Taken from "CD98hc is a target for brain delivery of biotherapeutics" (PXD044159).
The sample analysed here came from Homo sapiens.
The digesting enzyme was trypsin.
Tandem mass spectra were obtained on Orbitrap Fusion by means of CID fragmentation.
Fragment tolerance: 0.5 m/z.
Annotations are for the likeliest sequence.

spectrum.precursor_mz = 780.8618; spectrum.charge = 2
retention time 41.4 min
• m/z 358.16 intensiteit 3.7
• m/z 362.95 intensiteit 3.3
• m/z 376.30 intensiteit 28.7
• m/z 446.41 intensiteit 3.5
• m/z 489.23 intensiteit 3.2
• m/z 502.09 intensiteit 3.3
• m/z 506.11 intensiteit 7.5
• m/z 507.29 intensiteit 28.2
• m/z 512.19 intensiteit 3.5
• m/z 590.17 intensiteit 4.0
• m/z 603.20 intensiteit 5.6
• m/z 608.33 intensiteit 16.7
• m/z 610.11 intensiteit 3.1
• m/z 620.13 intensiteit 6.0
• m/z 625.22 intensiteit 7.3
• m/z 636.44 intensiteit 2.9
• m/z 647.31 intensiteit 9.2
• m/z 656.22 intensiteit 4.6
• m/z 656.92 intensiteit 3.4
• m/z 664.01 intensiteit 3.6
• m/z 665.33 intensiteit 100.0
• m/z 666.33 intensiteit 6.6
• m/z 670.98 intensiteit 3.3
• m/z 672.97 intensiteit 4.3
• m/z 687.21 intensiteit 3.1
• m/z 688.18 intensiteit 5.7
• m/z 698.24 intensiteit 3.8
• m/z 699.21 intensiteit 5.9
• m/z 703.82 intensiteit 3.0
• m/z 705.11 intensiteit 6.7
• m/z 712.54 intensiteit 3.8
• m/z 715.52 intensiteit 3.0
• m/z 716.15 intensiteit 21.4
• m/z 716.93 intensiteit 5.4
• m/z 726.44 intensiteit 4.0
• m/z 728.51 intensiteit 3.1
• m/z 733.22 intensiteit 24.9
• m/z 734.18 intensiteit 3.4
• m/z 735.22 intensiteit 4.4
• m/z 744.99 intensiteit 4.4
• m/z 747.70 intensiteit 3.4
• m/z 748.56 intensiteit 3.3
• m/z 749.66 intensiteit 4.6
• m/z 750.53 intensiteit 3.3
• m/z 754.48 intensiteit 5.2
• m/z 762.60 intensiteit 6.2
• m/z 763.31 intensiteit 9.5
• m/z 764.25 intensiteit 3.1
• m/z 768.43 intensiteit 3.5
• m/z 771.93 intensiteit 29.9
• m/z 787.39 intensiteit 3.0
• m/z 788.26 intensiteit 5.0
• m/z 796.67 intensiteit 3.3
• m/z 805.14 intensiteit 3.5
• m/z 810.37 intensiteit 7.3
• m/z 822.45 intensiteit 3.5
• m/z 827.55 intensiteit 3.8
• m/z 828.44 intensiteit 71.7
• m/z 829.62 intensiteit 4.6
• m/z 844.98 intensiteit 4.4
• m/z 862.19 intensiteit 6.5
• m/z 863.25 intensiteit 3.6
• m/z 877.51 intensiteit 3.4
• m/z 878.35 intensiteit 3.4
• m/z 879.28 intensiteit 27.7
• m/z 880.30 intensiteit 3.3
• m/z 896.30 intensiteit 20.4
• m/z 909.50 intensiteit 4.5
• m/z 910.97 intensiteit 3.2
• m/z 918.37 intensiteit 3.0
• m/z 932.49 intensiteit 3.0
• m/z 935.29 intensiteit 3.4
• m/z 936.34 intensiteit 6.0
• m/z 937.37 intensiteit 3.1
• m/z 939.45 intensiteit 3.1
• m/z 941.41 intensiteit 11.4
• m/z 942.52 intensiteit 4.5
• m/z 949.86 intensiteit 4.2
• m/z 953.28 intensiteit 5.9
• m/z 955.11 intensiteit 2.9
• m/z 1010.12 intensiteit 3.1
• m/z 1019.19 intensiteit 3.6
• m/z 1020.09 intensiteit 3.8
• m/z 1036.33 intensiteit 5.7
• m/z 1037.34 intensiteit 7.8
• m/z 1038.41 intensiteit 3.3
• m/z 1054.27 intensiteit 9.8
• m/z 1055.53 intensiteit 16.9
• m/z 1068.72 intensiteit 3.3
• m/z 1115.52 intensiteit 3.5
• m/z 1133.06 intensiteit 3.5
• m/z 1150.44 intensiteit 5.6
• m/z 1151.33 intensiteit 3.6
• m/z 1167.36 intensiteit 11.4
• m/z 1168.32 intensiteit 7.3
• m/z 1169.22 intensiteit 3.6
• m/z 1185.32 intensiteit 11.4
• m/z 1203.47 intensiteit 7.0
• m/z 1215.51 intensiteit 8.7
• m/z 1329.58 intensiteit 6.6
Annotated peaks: y1 at 376.30, y2 at 507.29, y3 at 608.33, y4 at 665.33, y5 at 828.44, y6 at 941.41, y7 at 1055.53, y8 at 1215.51, y9 at 1329.58, b4 at 506.11, b5 at 620.13, b6 at 733.22, b7 at 896.30, b8 at 953.28, b9 at 1054.27, b10 at 1185.32, y4-H2O at 647.31, y5-H2O at 810.37, b5-NH3 at 603.20, b6-NH3 at 716.15, b7-H2O at 878.35, b7-NH3 at 879.28, b8-H2O at 935.29, b8-NH3 at 936.34, b9-H2O at 1036.33, b9-NH3 at 1037.34, b10-H2O at 1167.36, precursor-H2O^2+ at 771.93, y4 M+1 at 666.33, b6 M+1 at 734.18, y5 M+1 at 829.62, b7-NH3 M+1 at 880.30, b8-NH3 M+1 at 937.37, y6 M+1 at 942.52
Interpretation: AC[Carbamidomethyl]NC[Carbamidomethyl]NLYGTMK[TMT6plex]
Certainty: near certain, 99%
Close rivals: none close
Calculated mass: 1559.7097 Da; Precursor mass error: -0.4 ppm; Cleavages seen: 9 of 10; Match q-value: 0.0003; Precursor neutral mass: 1559.709 Da